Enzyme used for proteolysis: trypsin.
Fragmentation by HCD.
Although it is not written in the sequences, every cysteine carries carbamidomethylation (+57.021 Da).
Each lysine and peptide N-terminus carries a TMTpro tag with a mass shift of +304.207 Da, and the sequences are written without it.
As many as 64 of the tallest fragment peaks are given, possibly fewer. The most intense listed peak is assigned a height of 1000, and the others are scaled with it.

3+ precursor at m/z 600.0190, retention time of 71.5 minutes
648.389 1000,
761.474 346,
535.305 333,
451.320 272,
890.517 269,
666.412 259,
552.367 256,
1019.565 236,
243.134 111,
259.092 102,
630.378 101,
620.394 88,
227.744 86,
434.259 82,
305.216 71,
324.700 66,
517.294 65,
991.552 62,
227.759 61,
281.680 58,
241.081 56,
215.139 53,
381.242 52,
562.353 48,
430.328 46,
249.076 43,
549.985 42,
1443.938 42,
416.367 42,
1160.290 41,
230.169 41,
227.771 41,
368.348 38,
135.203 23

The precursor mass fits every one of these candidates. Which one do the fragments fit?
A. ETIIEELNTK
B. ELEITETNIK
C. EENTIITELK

A
Matched b and y ions by option: 9 for A, 4 for B and 2 for C.

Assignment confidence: 0.99
Ion assignments: 215.139: internal TI | 241.081: internal EE-H2O | 243.134: internal IE | 259.092: internal EE | 305.216: tag ion | 381.242: y_4-H2O++ | 434.259: b_1 | 451.320: y_1 | 517.294: b_2-H2O | 535.305: b_2 | 552.367: y_2 | 620.394: a_3 | 630.378: b_3-H2O | 648.389: b_3 | 666.412: y_3 | 761.474: b_4 | 890.517: b_5 | 1019.565: b_6